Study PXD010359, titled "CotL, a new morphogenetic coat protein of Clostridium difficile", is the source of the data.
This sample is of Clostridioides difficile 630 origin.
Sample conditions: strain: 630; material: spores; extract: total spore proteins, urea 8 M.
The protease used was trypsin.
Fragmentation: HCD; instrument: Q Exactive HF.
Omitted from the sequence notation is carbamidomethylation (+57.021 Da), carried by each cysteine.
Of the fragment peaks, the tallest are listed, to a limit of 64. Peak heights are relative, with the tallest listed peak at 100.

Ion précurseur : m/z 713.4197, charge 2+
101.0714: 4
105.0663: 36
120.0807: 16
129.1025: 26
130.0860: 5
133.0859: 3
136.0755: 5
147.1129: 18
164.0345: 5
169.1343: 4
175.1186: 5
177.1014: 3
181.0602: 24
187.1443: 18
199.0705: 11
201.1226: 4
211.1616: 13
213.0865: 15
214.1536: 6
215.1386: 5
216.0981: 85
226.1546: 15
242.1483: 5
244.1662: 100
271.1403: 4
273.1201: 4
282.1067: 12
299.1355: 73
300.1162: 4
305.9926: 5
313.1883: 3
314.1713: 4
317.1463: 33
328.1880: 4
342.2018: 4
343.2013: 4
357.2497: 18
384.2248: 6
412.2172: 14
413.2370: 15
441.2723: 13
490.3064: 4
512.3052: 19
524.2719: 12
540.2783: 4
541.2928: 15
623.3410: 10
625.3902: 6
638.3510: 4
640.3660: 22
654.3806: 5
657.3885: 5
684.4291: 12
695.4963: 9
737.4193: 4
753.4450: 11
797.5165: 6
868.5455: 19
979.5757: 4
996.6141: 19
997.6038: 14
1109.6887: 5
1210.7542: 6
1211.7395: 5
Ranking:
1. SQTIQALEVVIPK (almost certain, 99%)
Mods: none
Molecular formula: C64H112N16O20
Error: +0.7 ppm
Bonds covered: 9 of 12
Protein match: Oligosaccharide deacetylase (CD630_25980, Q182T7)
Residues: 221-233
Protein's organism: Clostridioides difficile
Observed mass: 1424.825 Da
What each peak is: 244.1662: y2+; 216.0981: b2+; 299.1355: b3-H2O+; 317.1463: b3+; 129.1025: y1-H2O+; 996.6141: y9+; 868.5455: y8+; 357.2497: y3+; 187.1443: internal TI-CO; 147.1129: y1+; 226.1546: y2-H2O+; 413.2370: internal ALEV; 412.2172: b4-H2O+; 441.2723: internal LEVV; 684.4291: y6+; 199.0705: b2-NH3+; 797.5165: y7+; 214.1536: internal IQ-CO; 130.0860: y1-NH3+; 242.1483: internal IQ; 1109.6887: y10+; 215.1386: internal TI; 328.1880: internal EVV; 979.5757: y9-NH3+; 300.1162: b3-NH3+; 101.0714: immonium Q; 314.1713: internal ALE; 342.2018: internal LEV; 540.2783: b5-H2O+; 313.1883: internal IQA